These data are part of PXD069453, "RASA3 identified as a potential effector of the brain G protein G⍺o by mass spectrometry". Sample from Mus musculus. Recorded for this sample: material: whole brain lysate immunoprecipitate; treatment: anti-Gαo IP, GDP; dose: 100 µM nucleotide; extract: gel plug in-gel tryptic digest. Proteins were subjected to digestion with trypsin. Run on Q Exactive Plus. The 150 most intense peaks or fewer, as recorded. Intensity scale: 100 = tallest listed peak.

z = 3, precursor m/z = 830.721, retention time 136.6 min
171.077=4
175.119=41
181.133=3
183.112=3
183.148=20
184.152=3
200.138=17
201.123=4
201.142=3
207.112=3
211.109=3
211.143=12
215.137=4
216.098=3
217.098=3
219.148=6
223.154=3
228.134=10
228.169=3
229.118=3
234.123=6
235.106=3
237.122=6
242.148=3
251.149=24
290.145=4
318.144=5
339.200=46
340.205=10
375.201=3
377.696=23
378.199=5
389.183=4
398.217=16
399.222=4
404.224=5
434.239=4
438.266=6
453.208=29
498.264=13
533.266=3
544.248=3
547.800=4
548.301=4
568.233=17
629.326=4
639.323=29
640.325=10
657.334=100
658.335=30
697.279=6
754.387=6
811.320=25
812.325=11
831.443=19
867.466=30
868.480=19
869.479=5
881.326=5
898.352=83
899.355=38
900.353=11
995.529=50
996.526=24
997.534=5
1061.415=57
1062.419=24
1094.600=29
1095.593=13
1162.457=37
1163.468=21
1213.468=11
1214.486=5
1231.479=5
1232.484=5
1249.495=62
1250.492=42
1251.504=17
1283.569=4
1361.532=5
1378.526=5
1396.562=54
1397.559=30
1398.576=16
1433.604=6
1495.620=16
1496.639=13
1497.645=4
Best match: IHFSTAPIQVFSTYSNEDYDR
Assignment confidence: confident, 99%
Modifications: none | Bond coverage: 17 of 20 | Neutral mass: 2489.141 Da
Ion assignments: y1 175.12 | internal-PI-CO 183.15 | internal-PI-CO M+1 184.15 | internal-QV-CO 200.14 | internal-QV-CO M+1 201.14 | internal-FS-CO 207.11 | internal-PI 211.14 | internal-FS-H2O 217.10 | a2 223.15 | internal-QV 228.13 | b4-H2O^2 234.12 | internal-FS 235.11 | internal-IQ 242.15 | b2 251.15 | y2 290.15 | internal-PIQ 339.20 | internal-PIQ M+1 340.21 | internal-QVF 375.20 | b7^2 377.70 | b7^2 M+1 378.20 | b3 398.22 | b3 M+1 399.22 | b8^2 434.24 | y3 453.21 | b9^2 498.26 | b10^2 547.80 | b10^2 M+1 548.30 | y4 568.23 | b6-H2O 639.32 | b6-H2O M+1 640.33 | b6 657.33 | b6 M+1 658.34 | y5 697.28 | b7 754.39 | y6 811.32 | y6 M+1 812.33 | b8 867.47 | y7-NH3 881.33 | y7 898.35 | y7 M+1 899.36 | y7 M+2 900.35 | b9 995.53 | b9 M+1 996.53 | b9 M+2 997.53 | y8 1061.42 | y8 M+1 1062.42 | b10 1094.60 | y9 1162.46 | y9 M+1 1163.47 | y10-H2O 1231.48 | y10-H2O M+1 1232.48 | y10 1249.50 | y10 M+1 1250.49 | y10 M+2 1251.50 | y11 1396.56 | y11 M+1 1397.56 | y12 1495.62